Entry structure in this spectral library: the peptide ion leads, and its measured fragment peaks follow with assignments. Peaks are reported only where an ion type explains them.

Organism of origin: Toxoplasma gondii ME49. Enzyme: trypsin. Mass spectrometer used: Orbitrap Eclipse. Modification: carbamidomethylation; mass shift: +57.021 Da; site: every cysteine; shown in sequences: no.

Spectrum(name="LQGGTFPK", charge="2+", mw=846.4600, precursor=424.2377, peak_list={84.044: (46, "Q-NH3 immonium"), 84.081: (75, "K-NH3 immonium"), 86.096: (1000, "L/I immonium"), 101.071: (24, "Q immonium"), 120.081: (119, "F immonium"), 129.102: (116, "y1-H2O"), 130.086: (43, "y1-NH3"), 141.066: (22, "GT-H2O internal"), 147.113: (109, "y1"), 159.077: (19, "GT internal"), 198.087: (28, "GGT-H2O internal"), 216.099: (41, "GGT internal"), 225.124: (77, "b2-NH3"), 226.155: (98, "y2-H2O"), 242.151: (59, "b2"), 244.166: (571, "y2"), 358.691: (108, "y7-H2O++"), 391.235: (83, "y3"), 549.303: (32, "y5"), 588.316: (20, "y6-H2O"), 606.326: (330, "y6"), 716.375: (39, "y7-H2O"), 717.357: (165, "y7-NH3"), 734.384: (81, "y7")})
Reliability: secure, 99%

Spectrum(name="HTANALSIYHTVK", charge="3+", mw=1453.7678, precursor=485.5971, peak_list={110.071: (525, "H immonium"), 129.102: (246, "y1-H2O"), 130.086: (149, "y1-NH3"), 136.076: (548, "Y immonium"), 147.113: (256, "y1"), 173.128: (217, "LS-CO internal"), 183.113: (176, "LS-H2O internal"), 201.124: (356, "LS internal"), 239.114: (319, "b2"), 301.131: (118, "YH internal"), 339.172: (69, "b7-H2O++"), 347.229: (149, "y3"), 402.179: (85, "YHT internal"), 424.195: (375, "b4"), 466.282: (69, "y4-H2O"), 467.238: (120, "a5"), 477.223: (227, "b5-H2O"), 495.233: (1000, "b5"), 501.248: (93, "SIYH internal"), 608.324: (77, "b6"), 629.341: (104, "y5-H2O"), 647.354: (392, "y5"), 677.334: (192, "b7-H2O"), 742.432: (347, "y6-H2O"), 760.436: (137, "y6"), 829.459: (105, "y7-H2O"), 847.470: (521, "y7"), 960.552: (67, "y8")})
Reliability: secure, 99%

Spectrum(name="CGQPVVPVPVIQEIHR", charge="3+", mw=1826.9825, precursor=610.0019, peak_list={110.071: (48, "H immonium"), 133.043: (72, "a1"), 169.134: (510, "PV-CO internal"), 175.119: (142, "y1"), 197.129: (730, "PV internal"), 218.060: (164, "b2"), 296.197: (235, "PVV internal"), 329.092: (131, "b3-NH3"), 346.119: (406, "b3"), 393.249: (59, "PVVP internal"), 398.227: (45, "y6++"), 425.266: (50, "y3"), 492.318: (59, "PVVPV internal"), 496.290: (397, "y8++"), 542.242: (138, "b5"), 554.305: (74, "y4"), 594.347: (59, "y10++"), 594.851: (67, "y10++ isotope"), 624.280: (63, "b6-NH3"), 641.311: (277, "b6"), 682.364: (185, "y5"), 795.450: (331, "y6"), 877.485: (187, "y7-NH3"), 894.519: (118, "y7"), 991.570: (1000, "y8"), 1187.689: (652, "y10"), 1286.768: (53, "y11")})
Reliability: secure, 99%

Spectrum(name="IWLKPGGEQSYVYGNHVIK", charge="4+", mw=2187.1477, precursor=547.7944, peak_list={110.071: (129, "H immonium"), 129.102: (723, "y1-H2O"), 130.086: (109, "y1-NH3"), 136.075: (833, "Y immonium"), 147.113: (202, "y1"), 159.091: (245, "W immonium"), 242.187: (139, "y2-H2O"), 260.196: (87, "y2"), 272.176: (471, "a2"), 300.171: (394, "b2"), 341.147: (112, "PGGE internal"), 408.198: (96, "GNHV internal"), 415.732: (183, "y7++"), 469.205: (92, "PGGEQ internal"), 496.326: (66, "y4"), 549.944: (75, "y15+++"), 556.236: (81, "PGGEQS internal"), 667.389: (458, "y6"), 815.406: (88, "y15-H2O++"), 815.889: (99, "y15-NH3++"), 824.411: (644, "y15++"), 830.454: (1000, "y7"), 888.462: (145, "y16++"), 929.524: (430, "y8"), 1078.570: (77, "b10-H2O"), 1092.577: (122, "y9"), 1096.588: (72, "b10"), 1179.615: (170, "y10")})
Reliability: secure, 99%